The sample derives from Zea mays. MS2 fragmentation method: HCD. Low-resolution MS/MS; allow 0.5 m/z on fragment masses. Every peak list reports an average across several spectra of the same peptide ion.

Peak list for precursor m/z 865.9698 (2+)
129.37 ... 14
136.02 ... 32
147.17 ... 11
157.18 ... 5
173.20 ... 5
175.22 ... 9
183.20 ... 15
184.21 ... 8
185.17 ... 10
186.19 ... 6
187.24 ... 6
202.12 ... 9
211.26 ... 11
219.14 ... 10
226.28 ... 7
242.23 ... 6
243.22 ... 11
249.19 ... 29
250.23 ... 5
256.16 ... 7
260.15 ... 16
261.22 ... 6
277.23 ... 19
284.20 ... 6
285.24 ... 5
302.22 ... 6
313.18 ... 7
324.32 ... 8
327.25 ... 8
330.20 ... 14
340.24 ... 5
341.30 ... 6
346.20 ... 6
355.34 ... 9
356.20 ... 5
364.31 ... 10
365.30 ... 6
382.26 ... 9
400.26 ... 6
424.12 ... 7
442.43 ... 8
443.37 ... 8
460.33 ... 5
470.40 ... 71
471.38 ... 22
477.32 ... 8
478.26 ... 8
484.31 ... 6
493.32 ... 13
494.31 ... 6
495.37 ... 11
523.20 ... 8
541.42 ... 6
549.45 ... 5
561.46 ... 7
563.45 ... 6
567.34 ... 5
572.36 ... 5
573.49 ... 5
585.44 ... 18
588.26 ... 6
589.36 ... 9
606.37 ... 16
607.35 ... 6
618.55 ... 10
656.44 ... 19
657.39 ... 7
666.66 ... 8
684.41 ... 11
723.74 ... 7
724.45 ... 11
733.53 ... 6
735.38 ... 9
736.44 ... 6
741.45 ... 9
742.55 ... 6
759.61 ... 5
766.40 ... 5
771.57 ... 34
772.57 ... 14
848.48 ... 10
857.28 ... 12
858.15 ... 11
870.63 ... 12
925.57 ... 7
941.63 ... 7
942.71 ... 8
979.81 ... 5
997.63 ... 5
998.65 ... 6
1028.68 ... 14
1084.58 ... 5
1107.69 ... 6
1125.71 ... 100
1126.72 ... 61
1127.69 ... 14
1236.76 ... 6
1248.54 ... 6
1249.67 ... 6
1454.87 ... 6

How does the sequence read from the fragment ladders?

In neutral form, the 2+ precursor at m/z 865.9698 has a mass of 1729.925 Da.

y ladder, read from the C-terminal end, beginning with water plus a proton (19.018):
y1 147.17: +128.15 = K/Q
y2 260.15: +112.98 = L/I
y4 470.40: +210.25 = a gap that may be L/I + P (this step gives no order)
y5 585.44: +115.04 = D
y? 771.57: +186.13 = a gap that may be W, or A + D, or E + G, or S + V (this step gives no order)
y? 870.63: +99.06 = V
y? 941.63: +71.00 = A
y? 1028.68: +87.05 = S
y? 1125.71: +97.03 = P
Delta mass, final y ion to intact peptide (MH+): 605.22 = a gap (residues unknown)

We read the b series from the N-terminus, starting from a proton (1.007):
b2 277.23: +276.22 = a gap that may be E + F, or E + M(+15.99), or L/I + Y (this step gives no order)
b3 364.31: +87.08 = S
b4 478.26: +113.95 = N
b5 606.37: +128.11 = K/Q

So far the sequence reads [276.22]SN(K/Q)PSAV[186.13]D[210.25]L(K/Q), with masses in place of the unread parts. L = Leu or Ile.

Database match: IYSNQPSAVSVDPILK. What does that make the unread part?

IY accounts for the 276.22 gap (calc. 276.147).
SV accounts for the 186.13 gap (calc. 186.100).
PI accounts for the 210.25 gap (calc. 210.137).
Calculated mass 1729.925 Da; observed 1729.925 Da.

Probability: 99%
Interpreted peaks: 136.02: immonium Y; 147.17: y1; 242.23: y2-H2O; 243.22: y2-NH3; 249.19: a2; 260.15: y2; 277.23: b2; 346.20: b3-H2O; 355.34: y3-H2O; 364.31: b3; 460.33: b4-H2O; 470.40: y4; 478.26: b4; 563.45: y11²⁺; 567.34: y5-H2O; 585.44: y5; 588.26: b5-H2O; 589.36: b5-NH3; 606.37: b5; 607.35: b5 13C; 618.55: y12-H2O²⁺; 684.41: y6 or y13²⁺; 771.57: y7; 772.57: y7 13C; 857.28: prec-H2O²⁺; 870.63: y8; 941.63: y9; 1028.68: y10; 1107.69: y11-H2O; 1125.71: y11; 1126.72: y11 13C; 1236.76: y12-NH3